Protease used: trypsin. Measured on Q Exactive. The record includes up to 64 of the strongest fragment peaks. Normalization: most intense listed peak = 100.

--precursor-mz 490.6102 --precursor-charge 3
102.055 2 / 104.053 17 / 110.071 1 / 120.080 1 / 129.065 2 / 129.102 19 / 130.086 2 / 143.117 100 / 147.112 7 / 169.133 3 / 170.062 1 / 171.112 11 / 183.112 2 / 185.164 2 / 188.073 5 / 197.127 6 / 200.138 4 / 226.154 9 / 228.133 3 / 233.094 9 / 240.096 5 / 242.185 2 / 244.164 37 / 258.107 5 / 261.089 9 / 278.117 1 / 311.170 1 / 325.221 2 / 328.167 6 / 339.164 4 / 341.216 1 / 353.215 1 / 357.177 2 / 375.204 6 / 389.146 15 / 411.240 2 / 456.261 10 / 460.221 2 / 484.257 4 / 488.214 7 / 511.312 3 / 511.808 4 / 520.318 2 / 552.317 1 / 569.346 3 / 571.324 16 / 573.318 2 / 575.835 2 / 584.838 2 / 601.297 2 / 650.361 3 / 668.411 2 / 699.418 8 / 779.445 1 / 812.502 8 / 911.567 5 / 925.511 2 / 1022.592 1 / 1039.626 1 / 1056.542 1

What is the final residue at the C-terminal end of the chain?
It is lysine (K).

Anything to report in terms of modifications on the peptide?
No, nothing to report.

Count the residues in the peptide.
Residue count: 13.

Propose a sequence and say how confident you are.
GIMEQVIKPVMPK
Conf.: 99%

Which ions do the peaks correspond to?
m/z 102.055: imm. E
m/z 104.053: imm. M
m/z 129.102: y_1-H2O
m/z 130.086: y_1-NH3
m/z 143.117: a_2
m/z 147.112: y_1
m/z 169.133: internal PV-CO
m/z 171.112: b_2
m/z 197.127: internal PV
m/z 200.138: internal QV-CO
m/z 226.154: y_2-H2O
m/z 228.133: internal QV
m/z 233.094: internal ME-CO
m/z 240.096: internal EQ-H2O
m/z 242.185: internal IK
m/z 244.164: y_2
m/z 258.107: internal EQ
m/z 261.089: internal ME
m/z 325.221: internal KPV
m/z 328.167: internal PVM
m/z 339.164: internal EQV-H2O
m/z 341.216: internal QVI
m/z 357.177: internal EQV
m/z 375.204: y_3
m/z 389.146: internal MEQ
m/z 456.261: y_4-H2O
m/z 488.214: internal MEQV
m/z 511.808: y_9-NH3^2+
m/z 520.318: y_9^2+
m/z 571.324: y_5
m/z 575.835: y_10-H2O^2+
m/z 584.838: y_10^2+
m/z 650.361: y_11^2+
m/z 699.418: y_6
m/z 812.502: y_7
m/z 911.567: y_8
m/z 1022.592: y_9-NH3
m/z 1039.626: y_9